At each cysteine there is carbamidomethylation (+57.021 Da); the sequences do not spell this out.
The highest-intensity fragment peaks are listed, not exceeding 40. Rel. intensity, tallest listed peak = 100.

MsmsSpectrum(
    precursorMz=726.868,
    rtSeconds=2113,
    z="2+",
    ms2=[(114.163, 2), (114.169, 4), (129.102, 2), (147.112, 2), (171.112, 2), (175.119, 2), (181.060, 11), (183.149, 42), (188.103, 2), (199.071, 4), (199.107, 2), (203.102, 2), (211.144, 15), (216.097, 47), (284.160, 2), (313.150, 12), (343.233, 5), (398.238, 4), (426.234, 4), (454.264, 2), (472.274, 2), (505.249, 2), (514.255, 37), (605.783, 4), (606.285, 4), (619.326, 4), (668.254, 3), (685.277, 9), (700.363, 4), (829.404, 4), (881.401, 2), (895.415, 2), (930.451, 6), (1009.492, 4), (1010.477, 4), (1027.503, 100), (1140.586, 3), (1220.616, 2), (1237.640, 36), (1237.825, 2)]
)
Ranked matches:
1) SQPIPTENNEPVK	0.99
Modifications: none | Molecular formula: C62H101N17O23 | Calculated mass: 1451.7256 Da | Cleavages seen: 9 of 12 | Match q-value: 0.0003 | Precursor neutral mass: 1451.721 Da
Peak identities:
| m/z | ion |
|---|---|
| 129.10 | y1-18 |
| 147.11 | y1 |
| 171.11 | internal-PT-28 |
| 183.15 | internal-PI-28 |
| 188.10 | a2 |
| 199.07 | b2-17 |
| 199.11 | internal-PT |
| 211.14 | internal-PI |
| 216.10 | b2 |
| 313.15 | b3 |
| 343.23 | y3 |
| 398.24 | a4 |
| 426.23 | b4 |
| 454.26 | y4-18 |
| 472.27 | y4 |
| 505.25 | y9-18^2 |
| 514.26 | y9^2 |
| 619.33 | y11^2 |
| 685.28 | internal-PTENNE |
| 700.36 | y6 |
| 829.40 | y7 |
| 930.45 | y8 |
| 1009.49 | y9-18 |
| 1010.48 | y9-17 |
| 1027.50 | y9 |
| 1140.59 | y10 |
| 1220.62 | y11-17 |
| 1237.64 | y11 |

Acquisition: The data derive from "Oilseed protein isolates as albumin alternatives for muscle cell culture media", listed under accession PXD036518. Sample details: organism: Brassica napus; material: rapeseed protein isolate; extract: alkaline extraction, acid precipitation, soluble at pH 7.2, ultrafiltration 3 kDa. The protease here was trypsin. Mass spectrometer Orbitrap Exploris 480, fragmentation HCD.